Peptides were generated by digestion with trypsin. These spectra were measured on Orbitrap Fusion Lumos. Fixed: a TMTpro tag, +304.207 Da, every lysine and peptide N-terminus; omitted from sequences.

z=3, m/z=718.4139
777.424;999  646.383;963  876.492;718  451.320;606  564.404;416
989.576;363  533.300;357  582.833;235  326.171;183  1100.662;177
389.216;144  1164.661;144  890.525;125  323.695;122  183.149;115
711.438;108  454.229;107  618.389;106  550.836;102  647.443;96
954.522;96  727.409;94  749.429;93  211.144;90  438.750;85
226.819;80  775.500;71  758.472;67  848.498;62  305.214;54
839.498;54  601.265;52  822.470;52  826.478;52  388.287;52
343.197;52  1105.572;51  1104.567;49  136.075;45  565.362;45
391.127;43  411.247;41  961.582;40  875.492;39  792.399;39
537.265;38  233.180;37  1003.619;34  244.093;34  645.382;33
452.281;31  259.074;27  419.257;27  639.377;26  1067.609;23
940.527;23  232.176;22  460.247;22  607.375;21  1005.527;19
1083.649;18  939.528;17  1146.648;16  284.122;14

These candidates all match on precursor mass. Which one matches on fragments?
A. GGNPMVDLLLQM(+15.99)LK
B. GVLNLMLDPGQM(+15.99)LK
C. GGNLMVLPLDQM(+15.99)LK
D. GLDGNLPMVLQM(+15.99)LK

Select C (GGNLMVLPLDQM(+15.99)LK).

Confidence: confident, 99%
Labelled peaks:
777.42: b5
646.38: b4
876.49: b6
451.32: y1
564.40: y2
989.58: b7
533.30: b3
582.83: y7(2+)
326.17: internal PLD
1100.66: y7-CH4SO
1164.66: y7
890.53: y5-CH4SO
183.15: internal LP-CO
711.44: y3
454.23: internal PLDQ
618.39: a4
550.84: y7-CH4SO(2+)
647.44: y3-CH4SO
954.52: y5
749.43: a5
211.14: internal LP
775.50: y4-CH4SO
848.50: a6
305.21: cleaved tag
839.50: y4
601.27: internal PLDQM(+15.99)
822.47: y4-NH3
391.13: internal DQM(+15.99)
961.58: a7
244.09: internal DQ
419.26: b2
639.38: y8(2+)
1067.61: y6
607.38: y8-CH4SO(2+)
1146.65: y7-H2O